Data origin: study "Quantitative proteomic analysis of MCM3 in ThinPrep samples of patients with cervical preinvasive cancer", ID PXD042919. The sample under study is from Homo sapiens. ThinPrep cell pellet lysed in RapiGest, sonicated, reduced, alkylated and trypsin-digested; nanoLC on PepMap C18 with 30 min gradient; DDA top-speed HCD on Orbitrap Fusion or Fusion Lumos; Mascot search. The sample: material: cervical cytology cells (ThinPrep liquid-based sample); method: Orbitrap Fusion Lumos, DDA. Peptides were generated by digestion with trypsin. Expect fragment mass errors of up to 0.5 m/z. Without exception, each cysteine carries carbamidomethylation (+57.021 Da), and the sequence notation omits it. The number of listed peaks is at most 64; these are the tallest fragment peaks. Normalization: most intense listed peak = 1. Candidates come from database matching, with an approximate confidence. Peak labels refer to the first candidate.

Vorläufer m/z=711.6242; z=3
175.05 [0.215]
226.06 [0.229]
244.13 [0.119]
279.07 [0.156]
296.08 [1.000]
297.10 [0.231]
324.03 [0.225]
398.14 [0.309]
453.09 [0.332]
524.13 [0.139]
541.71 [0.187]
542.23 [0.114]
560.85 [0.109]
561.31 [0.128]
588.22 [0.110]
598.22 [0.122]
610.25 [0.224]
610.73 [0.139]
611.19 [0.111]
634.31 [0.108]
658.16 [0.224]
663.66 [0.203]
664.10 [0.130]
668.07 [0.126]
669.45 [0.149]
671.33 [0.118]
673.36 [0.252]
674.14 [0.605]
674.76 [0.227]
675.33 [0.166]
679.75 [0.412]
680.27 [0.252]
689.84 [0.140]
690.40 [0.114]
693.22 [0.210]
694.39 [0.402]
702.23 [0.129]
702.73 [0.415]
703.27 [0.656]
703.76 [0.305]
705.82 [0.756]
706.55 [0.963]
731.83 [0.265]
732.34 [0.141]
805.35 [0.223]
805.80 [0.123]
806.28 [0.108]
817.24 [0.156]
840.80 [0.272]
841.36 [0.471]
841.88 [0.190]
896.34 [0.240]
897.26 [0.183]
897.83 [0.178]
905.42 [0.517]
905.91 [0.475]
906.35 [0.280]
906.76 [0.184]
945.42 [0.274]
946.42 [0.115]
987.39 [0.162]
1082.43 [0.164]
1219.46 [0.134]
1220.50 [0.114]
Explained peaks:
| m/z | ion |
|---|---|
| 175.05 | y1+ |
| 817.24 | y6+ |
| 945.42 | y7+ |
| 1082.43 | y8+ |
| 541.71 | y8++ |
| 1219.46 | y9+ |
| 610.25 | y9++ |
| 674.14 | y10++ |
| 731.83 | y11++ |
| 805.35 | y12++ |
| 841.36 | y13++ |
| 905.42 | y14++ |
| 987.39 | y15++ |
| 324.03 | b2+ |
| 453.09 | b3+ |
| 524.13 | b4+ |
| 671.33 | b5+ |
| 296.08 | a2+ |
| 896.34 | b7-H2O+ or y14-H2O++ |
| 705.82 | precursor-H2O+++ |
| 946.42 | y7+ isotope |
| 1220.50 | y9+ isotope |
Best candidate: CYEAFDKHHQCHCNAR
Reliability: 98%
PTMs: only the fixed ones
Theoretical neutral mass: 2131.8523 Da
Matched intensity: 41%
Bond coverage: 11 of 15
Protein match: Uridylate-specific endoribonuclease (ENDOU, P21128)
Species: Homo sapiens
Residues whose order the peaks leave open: C11-A15